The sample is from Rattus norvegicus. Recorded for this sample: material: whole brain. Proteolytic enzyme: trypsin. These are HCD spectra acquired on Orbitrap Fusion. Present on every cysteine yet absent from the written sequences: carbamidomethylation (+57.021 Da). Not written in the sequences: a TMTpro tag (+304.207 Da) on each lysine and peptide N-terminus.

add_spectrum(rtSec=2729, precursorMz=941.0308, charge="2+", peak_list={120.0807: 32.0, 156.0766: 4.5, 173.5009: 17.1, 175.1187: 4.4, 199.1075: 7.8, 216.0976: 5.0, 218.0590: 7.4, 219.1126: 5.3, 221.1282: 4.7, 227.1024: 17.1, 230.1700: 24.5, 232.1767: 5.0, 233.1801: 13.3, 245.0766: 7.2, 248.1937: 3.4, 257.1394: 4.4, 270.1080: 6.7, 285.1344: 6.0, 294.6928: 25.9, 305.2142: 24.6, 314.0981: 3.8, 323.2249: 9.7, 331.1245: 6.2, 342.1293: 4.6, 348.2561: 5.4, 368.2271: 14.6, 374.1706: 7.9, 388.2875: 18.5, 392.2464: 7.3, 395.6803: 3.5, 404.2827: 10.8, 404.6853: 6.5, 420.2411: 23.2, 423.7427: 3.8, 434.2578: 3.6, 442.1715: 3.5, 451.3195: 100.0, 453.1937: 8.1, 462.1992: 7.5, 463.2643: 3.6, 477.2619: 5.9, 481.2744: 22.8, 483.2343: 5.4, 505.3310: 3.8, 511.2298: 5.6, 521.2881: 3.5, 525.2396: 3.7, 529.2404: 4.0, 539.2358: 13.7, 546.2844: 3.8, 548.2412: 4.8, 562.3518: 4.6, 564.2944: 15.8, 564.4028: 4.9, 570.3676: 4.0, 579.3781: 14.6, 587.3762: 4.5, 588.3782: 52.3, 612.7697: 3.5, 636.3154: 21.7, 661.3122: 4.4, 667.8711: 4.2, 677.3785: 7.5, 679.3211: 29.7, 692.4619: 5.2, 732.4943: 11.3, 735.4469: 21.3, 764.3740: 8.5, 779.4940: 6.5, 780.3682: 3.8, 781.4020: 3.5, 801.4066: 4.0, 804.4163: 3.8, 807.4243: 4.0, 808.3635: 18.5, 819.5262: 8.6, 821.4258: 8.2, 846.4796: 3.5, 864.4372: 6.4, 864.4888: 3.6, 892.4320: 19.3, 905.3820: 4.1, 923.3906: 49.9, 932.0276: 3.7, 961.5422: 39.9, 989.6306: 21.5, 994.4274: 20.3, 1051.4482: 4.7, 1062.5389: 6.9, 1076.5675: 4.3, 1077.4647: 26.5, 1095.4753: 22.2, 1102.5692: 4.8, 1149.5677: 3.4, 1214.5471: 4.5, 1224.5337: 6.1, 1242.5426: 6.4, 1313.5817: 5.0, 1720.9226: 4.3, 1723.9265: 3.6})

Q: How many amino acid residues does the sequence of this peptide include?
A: Number of residues: 11.

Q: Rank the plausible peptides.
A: SEDQQPLSLQK
Reliability: high, 99%

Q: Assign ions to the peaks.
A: 305.2142 (whole tag), 392.2464 (b1), 451.3195 (y1), 521.2881 (b2), 562.3518 (y2-17), 579.3781 (y2), 636.3154 (b3), 692.4619 (y3), 764.3740 (b4), 779.4940 (y4), 864.4372 (a5), 892.4320 (b5), 932.0276 (prec-18^2), 989.6306 (y6), 1102.5692 (b7)
Likely interfering peptide: DGSDEDATFAGCSQDPEFHK [z=3] - 477.2619 (b2), 564.2944 (b3), 588.3782 (y2), 679.3211 (b4), 735.4469 (y3), 808.3635 (b5), 864.4888 (y4), 923.3906 (b6), 961.5422 (y5), 994.4274 (b7), 1076.5675 (y6), 1095.4753 (b8), 1242.5426 (b9), 1313.5817 (b10)